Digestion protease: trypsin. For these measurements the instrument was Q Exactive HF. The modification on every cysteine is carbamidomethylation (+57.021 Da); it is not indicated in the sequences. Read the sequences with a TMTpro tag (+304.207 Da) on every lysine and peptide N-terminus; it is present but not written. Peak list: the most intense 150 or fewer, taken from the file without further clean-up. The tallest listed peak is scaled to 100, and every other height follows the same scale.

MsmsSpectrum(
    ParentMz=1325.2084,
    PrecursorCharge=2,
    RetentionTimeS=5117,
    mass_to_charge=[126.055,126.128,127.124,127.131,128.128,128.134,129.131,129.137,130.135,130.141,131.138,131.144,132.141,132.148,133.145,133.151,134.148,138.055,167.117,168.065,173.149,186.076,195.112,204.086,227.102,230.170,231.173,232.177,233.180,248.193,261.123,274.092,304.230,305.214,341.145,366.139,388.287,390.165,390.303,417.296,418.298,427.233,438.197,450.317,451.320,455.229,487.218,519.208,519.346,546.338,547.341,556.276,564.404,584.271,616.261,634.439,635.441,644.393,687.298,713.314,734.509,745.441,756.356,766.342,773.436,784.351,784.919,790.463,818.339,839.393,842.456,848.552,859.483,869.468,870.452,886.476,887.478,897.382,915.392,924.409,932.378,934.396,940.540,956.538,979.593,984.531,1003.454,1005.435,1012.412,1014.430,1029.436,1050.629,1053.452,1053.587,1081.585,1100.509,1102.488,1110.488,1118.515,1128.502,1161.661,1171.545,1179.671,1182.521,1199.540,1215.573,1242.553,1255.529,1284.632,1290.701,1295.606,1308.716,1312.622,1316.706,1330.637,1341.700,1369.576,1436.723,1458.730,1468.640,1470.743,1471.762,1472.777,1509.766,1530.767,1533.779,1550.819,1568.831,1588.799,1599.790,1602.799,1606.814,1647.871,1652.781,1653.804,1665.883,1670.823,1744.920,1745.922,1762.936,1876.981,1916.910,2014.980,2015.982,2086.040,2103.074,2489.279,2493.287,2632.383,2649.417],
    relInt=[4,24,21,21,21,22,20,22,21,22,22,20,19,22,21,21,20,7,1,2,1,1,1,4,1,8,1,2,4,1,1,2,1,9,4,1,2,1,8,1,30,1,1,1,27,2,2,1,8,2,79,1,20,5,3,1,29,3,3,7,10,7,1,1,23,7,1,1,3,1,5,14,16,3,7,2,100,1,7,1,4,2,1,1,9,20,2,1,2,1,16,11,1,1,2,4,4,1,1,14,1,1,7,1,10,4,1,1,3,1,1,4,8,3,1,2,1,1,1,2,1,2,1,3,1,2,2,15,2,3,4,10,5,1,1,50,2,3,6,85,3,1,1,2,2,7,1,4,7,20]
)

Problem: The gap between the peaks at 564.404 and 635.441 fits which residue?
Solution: With a residue mass of 71.037, alanine (A) matches the gap of 71.037.

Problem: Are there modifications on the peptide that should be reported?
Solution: The answer is no.

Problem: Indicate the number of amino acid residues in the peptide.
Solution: The peptide has 18 residues.

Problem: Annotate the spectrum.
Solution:
  126.128 reporter
  127.124 reporter
  127.131 reporter
  128.128 reporter
  128.134 reporter
  129.131 reporter
  129.137 reporter
  130.135 reporter
  130.141 reporter
  131.138 reporter
  131.144 reporter
  132.141 reporter
  132.148 reporter
  133.145 reporter
  133.151 reporter
  134.148 reporter
  167.117 internal PP-CO
  195.112 internal PP
  227.102 internal EP
  261.123 internal PY
  305.214 tag ion
  341.145 internal PEN
  390.165 internal PYE
  390.303 a1
  418.298 b1
  438.197 internal PENP
  451.320 y1
  455.229 internal PPPY
  487.218 internal PPYE
  519.208 internal PYEE
  519.346 a2
  547.341 b2
  564.404 y2
  584.271 internal PPPYE
  616.261 internal PPYEE
  635.441 y3
  644.393 b3
  687.298 internal PPYEEA
  713.314 internal PPPYEE
  734.509 y4
  745.441 a4
  773.436 b4
  784.919 y11++
  848.552 y5
  859.483 a5
  869.468 b5-H2O
  870.452 b5-NH3
  887.478 b5
  956.538 a6
  979.593 y6
  984.531 b6
  1050.629 y7
  1053.587 a7
  1081.585 b7
  1161.661 y8-H2O
  1179.671 y8
  1290.701 y9-H2O
  1308.716 y9
  1341.700 b9
  1470.743 b10
  1550.819 y11-H2O
  1568.831 y11
  1599.790 b11
  1647.871 y12-H2O
  1665.883 y12
  1670.823 b12
  1744.920 y13-H2O
  1745.922 y13-NH3
  1762.936 y13
  1876.981 y14
  2014.980 b15
  2015.982 b15 isotope
  2103.074 y16
  2649.417 parent

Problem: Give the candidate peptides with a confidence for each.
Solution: LEPENPPPYEEAMNVALK (confidence 99%)

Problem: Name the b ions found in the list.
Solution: b1, b2, b3, b4, b5, b6, b7, b9, b10, b11, b12 and b15.